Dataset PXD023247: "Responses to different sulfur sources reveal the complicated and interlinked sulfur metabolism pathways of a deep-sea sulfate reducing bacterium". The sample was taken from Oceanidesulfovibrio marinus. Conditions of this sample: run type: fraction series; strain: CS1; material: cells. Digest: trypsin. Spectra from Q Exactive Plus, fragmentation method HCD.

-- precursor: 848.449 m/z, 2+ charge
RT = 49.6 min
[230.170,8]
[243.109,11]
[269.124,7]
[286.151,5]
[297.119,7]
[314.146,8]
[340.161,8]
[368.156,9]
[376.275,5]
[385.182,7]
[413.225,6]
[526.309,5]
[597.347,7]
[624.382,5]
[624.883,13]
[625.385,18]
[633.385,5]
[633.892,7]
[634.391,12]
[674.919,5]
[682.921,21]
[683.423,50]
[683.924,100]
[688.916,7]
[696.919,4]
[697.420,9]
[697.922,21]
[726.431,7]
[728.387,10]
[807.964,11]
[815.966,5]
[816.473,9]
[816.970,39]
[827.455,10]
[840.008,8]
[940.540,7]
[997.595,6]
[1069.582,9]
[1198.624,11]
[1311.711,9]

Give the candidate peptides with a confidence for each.
AGNAALEELVMALHTR 99%

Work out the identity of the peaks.
y3 (413.23) | y4 (526.31) | y5 (597.35) | y6 (728.39) | y7 (827.46) | y8 (940.54) | y9 (1069.58) | y10 (1198.62) | y11 (1311.71) | b3 (243.11) | b4 (314.15) | b5 (385.18) | b4-NH3 (297.12) | b5-NH3 (368.16) | a4 (286.15)

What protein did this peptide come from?
2-isopropylmalate synthase (leuA, A0A6P1ZK87), residues 236 to 251.

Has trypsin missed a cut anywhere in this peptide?
Missed cleavages: none.